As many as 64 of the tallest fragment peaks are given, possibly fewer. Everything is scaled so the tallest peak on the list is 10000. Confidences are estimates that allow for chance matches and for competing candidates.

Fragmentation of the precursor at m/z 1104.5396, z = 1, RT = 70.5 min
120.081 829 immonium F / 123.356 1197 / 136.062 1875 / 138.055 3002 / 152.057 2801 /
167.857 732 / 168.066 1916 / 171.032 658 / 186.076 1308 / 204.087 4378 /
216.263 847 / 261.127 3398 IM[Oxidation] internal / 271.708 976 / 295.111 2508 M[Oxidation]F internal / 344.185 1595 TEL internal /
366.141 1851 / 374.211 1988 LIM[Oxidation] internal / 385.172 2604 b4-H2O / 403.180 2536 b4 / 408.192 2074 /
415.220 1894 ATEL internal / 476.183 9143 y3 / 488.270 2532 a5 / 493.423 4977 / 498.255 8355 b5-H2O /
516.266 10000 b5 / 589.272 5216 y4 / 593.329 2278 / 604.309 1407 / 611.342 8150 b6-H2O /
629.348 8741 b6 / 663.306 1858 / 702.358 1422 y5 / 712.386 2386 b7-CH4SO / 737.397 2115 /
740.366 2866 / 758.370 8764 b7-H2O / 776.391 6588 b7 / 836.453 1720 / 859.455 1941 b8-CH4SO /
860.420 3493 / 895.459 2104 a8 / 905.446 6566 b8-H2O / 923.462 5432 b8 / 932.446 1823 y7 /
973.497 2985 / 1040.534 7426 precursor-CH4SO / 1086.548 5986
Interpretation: TATELIM[Oxidation]FY - very strong
Mods: oxidation on M7 | Monoisotopic mass: 1103.5209 Da | Mass error: +10.3 ppm | Explained intensity: 68% | Neutral mass: 1103.532 Da | Order not fixed by the main ion series: T1-A2, T3-E4

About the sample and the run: Taxon: Homo sapiens. Sample preparation did not include digestion with a protease. The instrument in this experiment was Q Exactive.